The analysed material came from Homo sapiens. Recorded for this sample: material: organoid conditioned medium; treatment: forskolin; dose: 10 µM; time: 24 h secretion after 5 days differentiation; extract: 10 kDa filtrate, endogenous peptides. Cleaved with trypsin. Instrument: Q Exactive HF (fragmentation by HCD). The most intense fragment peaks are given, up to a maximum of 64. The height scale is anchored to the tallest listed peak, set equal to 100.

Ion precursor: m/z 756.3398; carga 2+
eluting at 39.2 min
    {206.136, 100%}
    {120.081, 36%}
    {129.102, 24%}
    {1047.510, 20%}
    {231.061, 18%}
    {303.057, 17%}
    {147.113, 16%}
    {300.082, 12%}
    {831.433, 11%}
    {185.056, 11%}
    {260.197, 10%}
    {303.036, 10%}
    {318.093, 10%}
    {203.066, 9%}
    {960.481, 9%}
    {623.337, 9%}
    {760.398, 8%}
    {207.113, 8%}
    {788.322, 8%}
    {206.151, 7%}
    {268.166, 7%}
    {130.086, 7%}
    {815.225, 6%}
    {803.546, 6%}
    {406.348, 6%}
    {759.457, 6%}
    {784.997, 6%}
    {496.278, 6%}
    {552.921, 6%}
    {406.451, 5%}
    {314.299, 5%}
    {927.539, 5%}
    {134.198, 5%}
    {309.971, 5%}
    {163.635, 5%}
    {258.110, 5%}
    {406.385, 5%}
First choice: DDSFSEAHSEFLK 99%
Modified residues: none
Formula: C66H94N16O25
Calculated monoisotopic mass: 1510.6576 Da
Precursor mass error: +4.9 ppm
Cleavages seen: 9 of 12
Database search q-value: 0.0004
Protein: Protein disulfide-isomerase A3 (PDIA3, P30101)
Protein's organism: Homo sapiens
Neutral mass: 1510.665 Da
Cleavage: one end was not made by the enzyme
Stretches of unproven order: S9-F11
Peak assignments: 147.113 (y(1)), 260.197 (y(2)), 623.337 (y(5)), 760.398 (y(6)), 831.433 (y(7)), 960.481 (y(8)), 1047.510 (y(9)), 231.061 (b(2)), 318.093 (b(3)), 129.102 (y(1)-H2O), 130.086 (y(1)-NH3), 300.082 (b(3)-H2O), 203.066 (a(2)), 120.081 (imm F)